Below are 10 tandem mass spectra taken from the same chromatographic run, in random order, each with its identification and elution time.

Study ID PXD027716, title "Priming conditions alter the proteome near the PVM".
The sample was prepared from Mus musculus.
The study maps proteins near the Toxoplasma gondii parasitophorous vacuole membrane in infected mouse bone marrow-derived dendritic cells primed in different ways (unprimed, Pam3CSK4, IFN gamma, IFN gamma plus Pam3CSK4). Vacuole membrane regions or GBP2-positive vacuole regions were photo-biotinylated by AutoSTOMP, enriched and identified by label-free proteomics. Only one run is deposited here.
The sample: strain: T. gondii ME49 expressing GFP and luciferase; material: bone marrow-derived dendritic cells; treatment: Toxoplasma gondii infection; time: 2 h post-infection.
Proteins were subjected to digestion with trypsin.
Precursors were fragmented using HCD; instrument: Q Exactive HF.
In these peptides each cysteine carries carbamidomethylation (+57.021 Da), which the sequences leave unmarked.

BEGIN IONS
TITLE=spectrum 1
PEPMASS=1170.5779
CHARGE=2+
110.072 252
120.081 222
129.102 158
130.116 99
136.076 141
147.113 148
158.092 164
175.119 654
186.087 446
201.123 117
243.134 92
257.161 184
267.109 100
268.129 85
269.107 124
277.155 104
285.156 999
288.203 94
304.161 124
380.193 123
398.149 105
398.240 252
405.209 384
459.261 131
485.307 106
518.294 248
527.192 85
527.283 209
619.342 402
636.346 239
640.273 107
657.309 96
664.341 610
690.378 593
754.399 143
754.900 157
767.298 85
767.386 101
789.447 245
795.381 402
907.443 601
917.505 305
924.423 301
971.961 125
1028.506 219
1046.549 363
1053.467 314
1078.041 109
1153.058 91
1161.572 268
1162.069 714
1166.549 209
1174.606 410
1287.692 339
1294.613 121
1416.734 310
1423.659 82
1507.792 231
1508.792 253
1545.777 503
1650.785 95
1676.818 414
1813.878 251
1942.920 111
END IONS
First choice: NAVLEHMEELQEQVATLTER (very high, 99%)
Peak labels: 110.07: immonium H, 158.09: a2, 175.12: y1, 186.09: b2, 243.13: internal LE, 257.16: a3, 267.11: internal EH, 268.13: b3-NH3, 269.11: internal HM, 285.16: b3, 304.16: y2, 380.19: internal LEH, 398.15: internal EHM, 398.24: b4, 405.21: y3, 518.29: y4, 527.19: internal EHME, 527.28: b5, 619.34: y5, 636.35: a6, 664.34: b6, 690.38: y6, 767.39: a7, 789.45: y7, 795.38: b7, 907.44: y15²⁺, 917.51: y8, 924.42: b8, 971.96: y16²⁺, 1028.51: y17²⁺, 1046.55: y9, 1053.47: b9, 1078.04: y18²⁺, 1161.57: prec-H2O²⁺, 1162.07: prec-NH3²⁺, 1166.55: b10, 1174.61: y10, 1287.69: y11, 1294.61: b11, 1416.73: y12, 1423.66: b12, 1545.78: y13, 1650.79: b14, 1676.82: y14, 1813.88: y15, 1942.92: y16
Eluted at 64.9 min

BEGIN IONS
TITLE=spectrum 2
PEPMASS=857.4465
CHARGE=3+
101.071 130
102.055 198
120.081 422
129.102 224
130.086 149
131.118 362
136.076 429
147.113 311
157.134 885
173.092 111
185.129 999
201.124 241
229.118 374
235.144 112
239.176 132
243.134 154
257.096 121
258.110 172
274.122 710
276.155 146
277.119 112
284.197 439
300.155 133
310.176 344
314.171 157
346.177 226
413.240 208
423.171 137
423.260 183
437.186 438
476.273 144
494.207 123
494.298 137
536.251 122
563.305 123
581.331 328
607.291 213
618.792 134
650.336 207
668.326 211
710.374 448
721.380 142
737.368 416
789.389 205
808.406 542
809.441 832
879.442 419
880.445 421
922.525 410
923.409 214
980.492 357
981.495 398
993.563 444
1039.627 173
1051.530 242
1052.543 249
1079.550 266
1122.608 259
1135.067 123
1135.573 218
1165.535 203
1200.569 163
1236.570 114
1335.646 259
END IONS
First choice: ALVEPTLHSEEELEAIVESALYK (very high, 99%)
Peak labels: 102.06: immonium E, 129.10: y1-H2O, 130.09: y1-NH3, 136.08: immonium Y, 147.11: y1, 157.13: a2, 185.13: b2, 201.12: internal VE-CO, 229.12: internal VE, 243.13: internal EL, 284.20: b3, 310.18: y2, 314.17: internal LEA, 413.24: b4, 423.26: y3, 494.30: y4, 581.33: y5, 668.33: b12²⁺, 710.37: y6, 789.39: b14²⁺, 809.44: y7, 922.53: y8, 980.49: y17²⁺, 993.56: y9, 1079.55: y19²⁺, 1122.61: y10, 1135.07: y20-H2O²⁺, 1135.57: y20-H2O²⁺+i, 1335.65: b12
Apparently also in the isolation window: LCYVALDFEQEM[Oxidation]ATAASSSSLEK [z=3] - 274.12: b2, 276.16: y2, 437.19: b3, 476.27: y4, 536.25: b4, 563.31: y5, 607.29: b5, 650.34: y6, 737.37: y7, 808.41: y8, 879.44: y9, 1051.53: y11
Eluted at 67.2 min

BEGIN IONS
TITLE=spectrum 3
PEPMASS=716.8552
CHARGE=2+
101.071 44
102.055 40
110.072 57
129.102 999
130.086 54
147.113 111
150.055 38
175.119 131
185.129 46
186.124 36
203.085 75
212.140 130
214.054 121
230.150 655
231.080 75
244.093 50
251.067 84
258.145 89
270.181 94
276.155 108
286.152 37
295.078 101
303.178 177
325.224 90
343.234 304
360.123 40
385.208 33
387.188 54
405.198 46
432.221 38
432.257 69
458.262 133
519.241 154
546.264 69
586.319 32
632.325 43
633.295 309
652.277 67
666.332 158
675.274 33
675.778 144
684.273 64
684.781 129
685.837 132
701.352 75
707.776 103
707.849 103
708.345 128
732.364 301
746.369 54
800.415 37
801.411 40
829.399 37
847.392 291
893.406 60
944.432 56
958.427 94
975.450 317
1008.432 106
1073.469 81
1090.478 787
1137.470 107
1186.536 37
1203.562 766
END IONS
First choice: TKIDQDVSNEQR (very high, 99%)
Peak labels: 101.07: immonium Q, 102.06: immonium E, 175.12: y1, 212.14: b2-H2O, 230.15: b2, 244.09: internal DQ, 286.15: y2-NH3, 303.18: y2, 325.22: b3-H2O, 343.23: b3, 432.22: y3, 458.26: b4, 546.26: y4, 586.32: b5, 633.30: y5, 666.33: y11²⁺, 701.35: b6, 707.85: prec-H2O²⁺, 708.35: prec-NH3²⁺, 732.36: y6, 800.42: b7, 847.39: y7, 958.43: y8-NH3, 975.45: y8, 1090.48: y9, 1186.54: y10-NH3, 1203.56: y10
Eluted at 19.0 min

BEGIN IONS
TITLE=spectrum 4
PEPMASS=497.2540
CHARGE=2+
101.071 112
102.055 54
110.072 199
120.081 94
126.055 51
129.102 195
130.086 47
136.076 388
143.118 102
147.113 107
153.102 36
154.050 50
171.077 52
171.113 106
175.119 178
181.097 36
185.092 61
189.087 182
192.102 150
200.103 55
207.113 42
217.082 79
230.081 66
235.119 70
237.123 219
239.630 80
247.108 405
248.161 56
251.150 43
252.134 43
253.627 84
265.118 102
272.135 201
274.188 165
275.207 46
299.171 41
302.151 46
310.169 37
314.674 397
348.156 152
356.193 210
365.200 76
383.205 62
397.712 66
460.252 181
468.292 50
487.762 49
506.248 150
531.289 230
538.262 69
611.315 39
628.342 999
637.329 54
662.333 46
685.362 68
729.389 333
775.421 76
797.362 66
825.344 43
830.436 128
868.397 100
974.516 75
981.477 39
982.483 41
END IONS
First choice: YTTPAGEVR (very high, 99%)
Peak labels: 102.06: immonium E, 136.08: immonium Y, 175.12: y1, 237.12: a2, 247.11: b2-H2O, 265.12: b2, 274.19: y2, 314.67: y6²⁺, 348.16: b3-H2O, 356.19: y7-H2O²⁺, 365.20: y7²⁺, 460.25: y4, 531.29: y5, 611.32: y6-NH3, 628.34: y6, 729.39: y7, 830.44: y8
Apparently also in the isolation window: RDPHLACVAYER [z=3] - 272.14: b2, 506.25: b4, 538.26: y4, 637.33: y5, 797.36: y6, 868.40: y7, 981.48: y8
Eluted at 25.7 min

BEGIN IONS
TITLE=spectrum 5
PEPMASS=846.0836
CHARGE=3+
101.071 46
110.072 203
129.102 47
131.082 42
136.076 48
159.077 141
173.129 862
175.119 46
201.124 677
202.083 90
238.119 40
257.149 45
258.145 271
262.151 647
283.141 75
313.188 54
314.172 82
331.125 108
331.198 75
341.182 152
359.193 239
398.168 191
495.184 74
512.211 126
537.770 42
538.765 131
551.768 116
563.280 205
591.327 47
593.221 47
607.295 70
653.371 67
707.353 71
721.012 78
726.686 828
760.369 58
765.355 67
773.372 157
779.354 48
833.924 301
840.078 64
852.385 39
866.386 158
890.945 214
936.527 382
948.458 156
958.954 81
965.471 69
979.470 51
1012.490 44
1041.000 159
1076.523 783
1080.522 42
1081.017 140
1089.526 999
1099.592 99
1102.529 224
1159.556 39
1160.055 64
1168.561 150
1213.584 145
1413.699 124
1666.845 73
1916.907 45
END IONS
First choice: TVGTPGQDNPGVSLHPLSTDSVDSR (very high, 99%)
Peak labels: 101.07: immonium Q, 110.07: immonium H, 131.08: internal GT-CO, 159.08: internal GT, 173.13: a2, 175.12: y1, 201.12: b2, 258.15: b3, 262.15: y2, 283.14: internal PGQ, 331.20: a4, 341.18: b4-H2O, 359.19: b4, 398.17: internal PGQD, 512.21: internal PGQDN, 538.77: y10²⁺, 563.28: y5, 591.33: internal PGVSLH, 607.30: y11²⁺, 707.35: y13²⁺, 760.37: y22³⁺, 779.35: y7, 833.92: y16²⁺, 840.08: prec-H2O³⁺, 852.39: b9-H2O, 866.39: y8, 890.95: y17²⁺, 948.46: y18²⁺, 979.47: y9, 1012.49: y19²⁺, 1041.00: y20²⁺, 1076.52: y10, 1081.02: y21-NH3²⁺, 1089.53: y21²⁺, 1159.56: y23-H2O²⁺, 1160.06: y23-NH3²⁺, 1168.56: y23²⁺, 1213.58: y11, 1413.70: y13, 1666.85: y16
Eluted at 44.7 min

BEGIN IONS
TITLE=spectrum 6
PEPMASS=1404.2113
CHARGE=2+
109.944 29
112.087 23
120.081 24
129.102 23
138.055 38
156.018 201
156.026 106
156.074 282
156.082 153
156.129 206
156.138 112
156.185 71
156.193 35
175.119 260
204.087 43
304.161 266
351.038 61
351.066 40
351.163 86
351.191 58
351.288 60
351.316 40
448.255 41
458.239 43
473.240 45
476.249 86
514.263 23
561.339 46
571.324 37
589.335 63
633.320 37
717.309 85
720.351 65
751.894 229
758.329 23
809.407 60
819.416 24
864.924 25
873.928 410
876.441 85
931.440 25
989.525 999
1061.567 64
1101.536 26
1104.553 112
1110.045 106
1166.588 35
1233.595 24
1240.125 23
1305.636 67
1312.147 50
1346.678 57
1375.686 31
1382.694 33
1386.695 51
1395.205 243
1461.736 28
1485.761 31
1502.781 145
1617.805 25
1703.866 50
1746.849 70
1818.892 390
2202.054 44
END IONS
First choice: IAGSFLPFLDEDRLEDLGVSSLEER (very high, 99%)
Peak labels: 112.09: immonium R-NH3, 120.08: immonium F, 175.12: y1, 304.16: y2, 448.26: a5, 458.24: b5-H2O, 473.24: internal PFLD, 476.25: b5, 514.26: internal EDRL, 561.34: a6, 571.32: b6-H2O, 589.34: b6, 633.32: y5, 717.31: internal PFLDED, 720.35: y6, 751.89: y13²⁺, 809.41: y14²⁺, 819.42: y7, 864.92: y15-H2O²⁺, 873.93: y15²⁺, 876.44: y8, 931.44: y16²⁺, 989.53: y9, 1061.57: b10, 1101.54: y19-NH3²⁺, 1104.55: y10, 1110.05: y19²⁺, 1166.59: y20²⁺, 1233.60: y11, 1240.13: y21²⁺, 1305.64: b12, 1312.15: y23²⁺, 1346.68: y12, 1395.21: prec-H2O²⁺, 1461.74: b13, 1485.76: y13-NH3, 1502.78: y13, 1617.81: y14, 1703.87: b15, 1746.85: y15, 1818.89: b16, 2202.05: y19-NH3
Eluted at 67.0 min

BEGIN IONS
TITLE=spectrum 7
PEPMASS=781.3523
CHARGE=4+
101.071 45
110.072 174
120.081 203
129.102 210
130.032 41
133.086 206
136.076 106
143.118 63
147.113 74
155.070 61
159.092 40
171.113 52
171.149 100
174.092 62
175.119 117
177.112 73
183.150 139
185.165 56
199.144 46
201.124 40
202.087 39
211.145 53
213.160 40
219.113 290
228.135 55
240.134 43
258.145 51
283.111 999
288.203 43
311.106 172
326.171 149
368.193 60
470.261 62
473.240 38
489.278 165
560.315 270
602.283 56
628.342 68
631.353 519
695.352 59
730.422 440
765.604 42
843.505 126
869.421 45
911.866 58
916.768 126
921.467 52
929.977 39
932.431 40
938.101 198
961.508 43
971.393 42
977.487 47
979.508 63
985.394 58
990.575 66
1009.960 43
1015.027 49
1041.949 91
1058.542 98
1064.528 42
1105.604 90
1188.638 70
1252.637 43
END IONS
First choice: M[Oxidation]YPIDFEKDDDSNFHM[Oxidation]DFIVAASNLR (very high, 99%)
Peak labels: 110.07: immonium H, 120.08: immonium F, 136.08: immonium Y, 143.12: internal VA-CO, 171.11: internal VA, 175.12: y1, 183.15: internal PI-CO, 185.17: internal IV-CO, 211.15: internal PI, 213.16: internal IV, 228.14: internal NL, 240.13: internal EK-H2O, 258.15: internal EK, 283.11: a2, 288.20: y2, 311.11: b2, 326.17: internal PID, 473.24: internal PIDF, 489.28: y4, 560.32: y5, 602.28: internal PIDFE, 631.35: y6, 695.35: y12²⁺, 730.42: y7, 843.51: y8, 869.42: y15²⁺, 938.10: y24³⁺, 990.58: y9, 1105.60: y10, 1188.64: y11-CH4SO, 1252.64: y11
Eluted at 61.5 min

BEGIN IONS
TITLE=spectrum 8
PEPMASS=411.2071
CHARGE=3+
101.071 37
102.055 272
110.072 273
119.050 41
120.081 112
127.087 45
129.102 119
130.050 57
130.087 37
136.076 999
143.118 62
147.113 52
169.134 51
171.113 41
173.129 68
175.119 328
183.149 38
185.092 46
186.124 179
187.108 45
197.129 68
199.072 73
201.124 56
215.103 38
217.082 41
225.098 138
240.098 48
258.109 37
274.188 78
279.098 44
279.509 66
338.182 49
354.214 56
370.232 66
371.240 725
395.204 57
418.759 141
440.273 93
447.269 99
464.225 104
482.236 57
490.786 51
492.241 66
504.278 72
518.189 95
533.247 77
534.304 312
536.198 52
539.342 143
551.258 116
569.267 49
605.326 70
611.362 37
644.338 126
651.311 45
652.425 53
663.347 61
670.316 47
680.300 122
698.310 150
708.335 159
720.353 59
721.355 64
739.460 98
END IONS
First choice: HSLGSSEYPVR (very high, 99%)
Peak labels: 102.06: immonium E, 110.07: immonium H, 136.08: immonium Y, 143.12: internal LG-CO, 169.13: internal PV-CO, 171.11: internal LG, 173.13: internal SL-CO, 175.12: y1, 186.12: y3²⁺, 197.13: internal PV, 199.07: internal SE-H2O, 201.12: internal SL, 217.08: internal SE, 225.10: b2, 274.19: y2, 338.18: b3, 354.21: y3-NH3, 371.24: y3, 395.20: b4, 464.23: b5-H2O, 482.24: b5, 534.30: y4, 551.26: b6-H2O, 569.27: b6, 663.35: y5, 670.32: a7, 680.30: b7-H2O, 698.31: b7
Apparently also in the isolation window: QEYDESGPSIVHRK [z=4] - 147.11: y1, 258.11: b2, 440.27: y3, 536.20: b4, 539.34: y4, 652.43: y5, 739.46: y6
Eluted at 23.1 min

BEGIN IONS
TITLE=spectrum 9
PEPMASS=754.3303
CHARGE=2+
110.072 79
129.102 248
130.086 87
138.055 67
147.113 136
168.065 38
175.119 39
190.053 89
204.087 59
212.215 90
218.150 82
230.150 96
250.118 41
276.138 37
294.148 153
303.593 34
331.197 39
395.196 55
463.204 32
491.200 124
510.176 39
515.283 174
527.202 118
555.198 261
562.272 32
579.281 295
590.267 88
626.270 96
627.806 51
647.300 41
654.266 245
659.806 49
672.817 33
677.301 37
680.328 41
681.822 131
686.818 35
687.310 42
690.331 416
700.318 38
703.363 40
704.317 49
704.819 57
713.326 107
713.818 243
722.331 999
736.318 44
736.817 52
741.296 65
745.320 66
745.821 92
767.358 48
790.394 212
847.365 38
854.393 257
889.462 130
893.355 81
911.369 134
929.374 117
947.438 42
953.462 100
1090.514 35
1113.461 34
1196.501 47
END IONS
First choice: [Acetyl]-M[Oxidation]NNHVSSTPSTM[Oxidation]K (very high, 99%)
Peak labels: 110.07: immonium H, 129.10: y1-H2O, 130.09: y1-NH3, 147.11: y1, 190.05: b1, 230.15: y2-CH4SO, 276.14: y2-H2O, 294.15: y2, 331.20: y3-CH4SO, 395.20: y3, 491.20: b4-CH4SO, 515.28: y5-CH4SO, 527.20: a4, 555.20: b4, 579.28: y5, 590.27: b5-CH4SO, 626.27: a5, 627.81: y12-CH4SO²⁺, 654.27: b5, 659.81: y12²⁺, 677.30: b6-CH4SO, 680.33: y6, 703.36: y7-CH4SO, 722.33: prec-CH4SO²⁺, 741.30: b6, 745.32: prec-H2O²⁺, 745.82: prec-NH3²⁺, 767.36: y7, 790.39: y8-CH4SO, 854.39: y8, 889.46: y9-CH4SO, 911.37: b8-H2O, 929.37: b8, 953.46: y9, 1090.51: y10, 1113.46: b10, 1196.50: b11-H2O
Eluted at 17.7 min

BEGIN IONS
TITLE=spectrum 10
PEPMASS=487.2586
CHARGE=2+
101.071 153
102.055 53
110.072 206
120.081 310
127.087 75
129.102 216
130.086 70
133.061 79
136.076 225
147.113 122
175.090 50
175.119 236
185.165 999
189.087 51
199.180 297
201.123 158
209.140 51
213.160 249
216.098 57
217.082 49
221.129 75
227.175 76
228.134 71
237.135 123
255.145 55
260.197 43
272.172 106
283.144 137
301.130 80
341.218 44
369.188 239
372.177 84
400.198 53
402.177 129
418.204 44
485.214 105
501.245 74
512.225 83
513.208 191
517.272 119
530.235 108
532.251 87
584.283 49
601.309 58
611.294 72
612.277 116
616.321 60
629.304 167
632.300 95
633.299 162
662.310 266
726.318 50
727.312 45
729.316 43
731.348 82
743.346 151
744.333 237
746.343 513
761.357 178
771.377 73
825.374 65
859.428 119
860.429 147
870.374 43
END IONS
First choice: ILNDVQDR as its M+1 isotope (high, 85%); or ILNHSFDK (very low, 10%)
Peak labels for the leading candidate: 101.07: immonium Q, 175.12: y1, 199.18: a2, 227.18: b2, 341.22: b3, 400.20: y3-H2O, 418.20: y3, 517.27: y4, 632.30: y5, 633.30: y5+i, 729.32: y6-NH3, 746.34: y6, 859.43: y7, 860.43: y7+i
Eluted at 25.0 min